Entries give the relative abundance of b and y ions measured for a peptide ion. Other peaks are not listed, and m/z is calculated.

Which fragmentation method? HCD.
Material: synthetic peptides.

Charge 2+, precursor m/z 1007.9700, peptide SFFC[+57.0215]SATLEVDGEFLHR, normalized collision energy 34
175.1190(47) "y1"
235.1077(54) "b2"
312.1779(16) "y2"
382.1761(20) "b3"
425.2619(8) "y3"
542.2068(3) "b4"
572.3303(24) "y4"
701.3729(3) "y5"
758.3944(100) "y6"
873.4213(33) "y7"
972.4897(45) "y8"
1101.5323(63) "y9"
1214.6165(46) "y10"
1315.6641(59) "y11"
1386.7012(28) "y12"
1473.7333(40) "y13"
1633.7639(13) "y14"

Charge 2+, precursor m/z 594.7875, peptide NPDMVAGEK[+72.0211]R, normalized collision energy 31
175.1190(26) "y1"
212.1030(39) "b2"
316.6718(1) "y5 2+"
327.1299(12) "b3"
366.2060(10) "y6 2+"
375.2350(19) "y2"
431.7262(1) "y7 2+"
458.1704(15) "b4"
489.2397(4) "y8 2+"
504.2776(6) "y3"
537.7661(14) "y9 2+"
557.2388(3) "b5"
561.2991(49) "y4"
628.2759(4) "b6"
632.3362(100) "y5"
685.2974(1) "b7"
731.4046(51) "y6"
814.3400(1) "b8"
862.4451(43) "y7"
977.4720(23) "y8"
1074.5248(2) "y9"

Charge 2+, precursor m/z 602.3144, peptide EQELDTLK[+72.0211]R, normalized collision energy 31
175.1190(100) "y1"
258.1085(15) "b2"
295.1870(3) "y4 2+"
375.2350(32) "y2"
387.1510(8) "b3"
488.3191(28) "y3"
500.2351(1) "b4"
589.3668(40) "y4"
615.2620(2) "b5"
704.3937(51) "y5"
817.4778(30) "y6"
829.3938(14) "b7"
946.5204(40) "y7"
1029.5099(1) "b8"
1074.5790(1) "y8"

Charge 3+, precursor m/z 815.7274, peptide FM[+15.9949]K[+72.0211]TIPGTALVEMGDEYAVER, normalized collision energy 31
175.1190(100) "y1"
202.1186(5) "y3 2+"
248.1172(13) "b3 2+"
295.1111(2) "b2"
304.1616(60) "y2"
432.2202(18) "b7 2+"
441.2036(6) "y7 2+"
474.2671(12) "y4"
482.7440(4) "b8 2+"
495.2272(27) "b3"
518.2626(50) "b9 2+"
574.8046(15) "b10 2+"
596.2748(11) "b4"
637.3304(30) "y5"
709.3589(27) "b5"
766.3730(36) "y6"
938.4214(69) "y8"
1035.5179(26) "b9"
1069.4619(87) "y9"
1148.6021(7) "b10"
1198.5045(47) "y10"
1247.6704(6) "b11"
1297.5729(39) "y11"
1410.6570(4) "y12"

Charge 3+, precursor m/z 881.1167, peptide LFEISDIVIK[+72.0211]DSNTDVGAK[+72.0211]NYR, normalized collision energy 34
175.1190(57) "y1"
261.1598(43) "b2"
338.1823(15) "y2"
390.2024(41) "b3"
452.2252(22) "y3"
652.3413(17) "y4"
705.3454(22) "b6"
723.3784(13) "y5"
780.3999(100) "y6"
818.4294(12) "b7"
879.4683(44) "y7"
994.4952(28) "y8"
995.5044(17) "b18 2+"
1095.5430(29) "y9"
1095.5625(29) "b19 2+"
1126.5739(48) "y19 2+"
1209.5858(13) "y10"
1296.6179(21) "y11"
1411.6448(29) "y12"

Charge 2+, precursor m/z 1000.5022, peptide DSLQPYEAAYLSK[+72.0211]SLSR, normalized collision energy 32
175.1190(54) "y1"
203.0663(25) "b2"
262.1510(22) "y2"
316.1503(40) "b3"
375.2350(5) "y3"
444.2089(15) "b4"
462.2671(15) "y4"
648.8433(2) "y11 2+"
662.3832(15) "y5"
704.3250(4) "b6"
749.4152(26) "y6"
778.9014(18) "y13 2+"
833.3676(2) "b7"
862.4993(23) "y7"
913.4464(5) "b16 2+"
975.4418(1) "b9"
1025.5626(30) "y8"
1096.5997(25) "y9"
1138.5051(2) "b10"
1167.6368(38) "y10"
1251.5892(2) "b11"
1296.6794(18) "y11"
1459.7427(7) "y12"
1556.7955(100) "y13"
1625.7693(3) "b14"
1684.8541(4) "y14"

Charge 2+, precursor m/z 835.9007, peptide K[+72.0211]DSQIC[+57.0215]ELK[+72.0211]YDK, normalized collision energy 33
147.1128(26) "y1"
262.1397(39) "y2"
316.1503(100) "b2"
403.1823(40) "b3"
425.2031(70) "y3"
531.2409(26) "b4"
625.3192(69) "y4"
644.3250(12) "b5"
738.4033(45) "y5"
867.4458(30) "y6"

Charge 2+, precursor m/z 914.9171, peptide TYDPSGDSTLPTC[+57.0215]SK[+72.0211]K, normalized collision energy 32
147.1128(26) "y1"
265.1183(79) "b2"
347.2289(31) "y2"
380.1452(100) "b3"
434.2609(53) "y3"
477.1980(5) "b4"
564.2300(7) "b5"
594.2916(3) "y4"
604.7950(4) "y10 2+"
621.2515(12) "b6"
676.8218(10) "y12 2+"
736.2784(12) "b7"
823.3104(1) "b8"
924.3582(9) "b9"
1037.4421(29) "b10"
1093.5558(1) "y9"
1235.5426(1) "b12"
1265.6042(35) "y11"

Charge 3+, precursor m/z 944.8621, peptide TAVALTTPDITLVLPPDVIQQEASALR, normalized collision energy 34
173.0921(13) "b2"
175.1190(32) "y1"
272.1605(11) "b3"
343.1976(16) "b4"
359.2401(5) "y3"
456.2816(8) "b5"
517.3093(4) "y5"
646.3519(5) "y6"
658.3770(6) "b7"
663.8542(7) "y12 2+"
712.3806(88) "y13 2+"
1015.5531(9) "y9"
1084.5885(8) "b11"
1114.6215(8) "y10"
1229.6484(5) "y11"
1326.7012(27) "y12"
1423.7540(100) "y13"
1536.8380(8) "y14"

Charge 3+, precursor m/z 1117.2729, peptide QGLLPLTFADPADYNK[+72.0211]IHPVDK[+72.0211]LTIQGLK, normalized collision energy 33
147.1128(12) "y1"
186.0873(22) "b2"
260.1969(2) "y2"
299.1714(100) "b3"
317.2183(11) "y3"
412.2554(7) "b4"
445.2769(12) "y4"
558.3610(6) "y5"
642.3821(31) "y11 2+"
659.4086(7) "y6"
710.9116(3) "y12 2+"
772.4927(5) "y7"
870.5084(6) "b8"
972.6088(9) "y8"
1006.0648(4) "y16 2+"
1087.6357(4) "y9"
1147.6232(24) "y19 2+"
1205.1366(5) "y20 2+"
1224.6624(6) "b12"
1283.7570(47) "y11"
1314.1895(4) "y22 2+"
1364.7133(3) "y23 2+"
1420.8158(19) "y12"
1469.7816(6) "y25 2+"
1533.8999(5) "y13"

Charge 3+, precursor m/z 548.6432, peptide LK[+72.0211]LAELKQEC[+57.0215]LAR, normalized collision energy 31
175.1190(54) "y1"
246.1561(20) "y2"
314.2074(100) "b2"
324.6603(5) "y5 2+"
359.2401(9) "y3"
452.7371(5) "y7 2+"
498.3286(4) "b4"
509.2791(7) "y8 2+"
519.2708(14) "y4"
627.3712(5) "b5"
648.3134(8) "y5"
665.8610(1) "y11 2+"
765.9191(2) "y12 2+"
776.3719(3) "y6"
1125.6514(1) "b9"
1146.5936(2) "y9"

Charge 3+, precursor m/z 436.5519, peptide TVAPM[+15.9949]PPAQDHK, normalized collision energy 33
147.1128(19) "y1"
200.1030(3) "y3 2+"
201.1234(32) "b2"
272.1605(4) "b3"
284.1717(23) "y2"
369.2133(7) "b4"
396.7036(8) "y7 2+"
518.7477(8) "y9 2+"
527.2573(6) "y4"
598.2944(8) "y5"
695.3471(30) "y6"
792.3999(100) "y7"
939.4353(8) "y8"